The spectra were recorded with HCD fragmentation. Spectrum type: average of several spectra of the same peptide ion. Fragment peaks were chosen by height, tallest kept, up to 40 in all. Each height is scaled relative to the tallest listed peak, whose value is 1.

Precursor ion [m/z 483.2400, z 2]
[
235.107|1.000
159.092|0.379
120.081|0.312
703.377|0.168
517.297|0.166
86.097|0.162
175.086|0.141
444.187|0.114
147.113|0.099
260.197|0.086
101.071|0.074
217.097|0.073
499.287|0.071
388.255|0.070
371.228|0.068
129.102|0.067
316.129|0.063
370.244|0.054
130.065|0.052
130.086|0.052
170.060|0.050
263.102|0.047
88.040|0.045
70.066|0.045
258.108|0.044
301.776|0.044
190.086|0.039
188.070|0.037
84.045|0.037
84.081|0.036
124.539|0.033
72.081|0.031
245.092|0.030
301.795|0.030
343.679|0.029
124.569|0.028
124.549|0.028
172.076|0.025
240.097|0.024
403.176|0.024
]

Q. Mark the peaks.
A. y1 +K = 147.113, y2 +L = 260.197, y3 +Q = 388.255, y4 +E = 517.297, y5 +W = 703.377, b2 +DF = 263.102, y1-18 = 129.102, y1-17 = 130.086, y3-18 = 370.244, y3-17 = 371.228, y4-18 = 499.287, y5-17^2 = 343.679, b2-18 = 245.092, a1 = 88.040, a2 = 235.107, EQ-18 internal = 240.097, EQ internal = 258.108, WE internal = 316.129, WEQ internal = 444.187, Imm-E-18 = 84.045, Imm-K-17 = 84.081, Imm-L/I = 86.097, Imm-Q = 101.071, Imm-F = 120.081, Imm-W = 159.092

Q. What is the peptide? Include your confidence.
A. DFWEQLK [very high]

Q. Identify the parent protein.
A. Putative L,D-transpeptidase YafK (yafK, P0AA99), residues 193 to 199.